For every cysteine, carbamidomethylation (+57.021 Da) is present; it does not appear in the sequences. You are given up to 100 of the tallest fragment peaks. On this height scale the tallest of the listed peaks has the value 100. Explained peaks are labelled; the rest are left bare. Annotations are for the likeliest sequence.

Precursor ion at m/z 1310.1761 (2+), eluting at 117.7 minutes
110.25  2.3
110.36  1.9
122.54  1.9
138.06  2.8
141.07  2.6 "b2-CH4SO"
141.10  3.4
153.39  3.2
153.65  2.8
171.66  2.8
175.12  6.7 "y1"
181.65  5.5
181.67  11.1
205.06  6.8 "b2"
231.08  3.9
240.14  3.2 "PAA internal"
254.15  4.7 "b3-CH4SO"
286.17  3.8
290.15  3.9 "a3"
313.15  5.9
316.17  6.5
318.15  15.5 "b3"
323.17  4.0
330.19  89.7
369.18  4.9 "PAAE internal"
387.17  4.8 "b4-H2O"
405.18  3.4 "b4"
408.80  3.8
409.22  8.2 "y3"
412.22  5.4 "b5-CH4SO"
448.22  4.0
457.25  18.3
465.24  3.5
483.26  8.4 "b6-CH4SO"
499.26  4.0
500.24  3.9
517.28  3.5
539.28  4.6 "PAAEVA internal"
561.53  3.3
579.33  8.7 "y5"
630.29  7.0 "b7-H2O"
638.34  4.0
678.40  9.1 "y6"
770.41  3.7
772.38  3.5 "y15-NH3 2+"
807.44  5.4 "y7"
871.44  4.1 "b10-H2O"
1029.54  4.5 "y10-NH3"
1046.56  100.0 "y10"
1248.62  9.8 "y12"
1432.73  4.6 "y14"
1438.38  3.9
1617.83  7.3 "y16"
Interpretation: M(+15.99)GISAATVAALGQALSDPAAEVAVYAR
Confidence: high, 90%
PTMs: oxidation on M1
Elemental formula: C113H187N31O38S
Monoisotopic mass: 2618.3374 Da
Error: +0.1 ppm
Intensity explained: 54%
Bond coverage: 12 of 26
Species: Mycobacterium tuberculosis
Neutral mass: 2618.338 Da
Order taken from the database: M1-G2, A5-L11, G12-Q13, A14-L15, S16-D17, P18-A20, A23-V24, Y25-A26

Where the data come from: The material is from Mycobacterium tuberculosis H37Rv. Proteolysis was carried out with trypsin. Mass spectrometer used: Orbitrap Eclipse.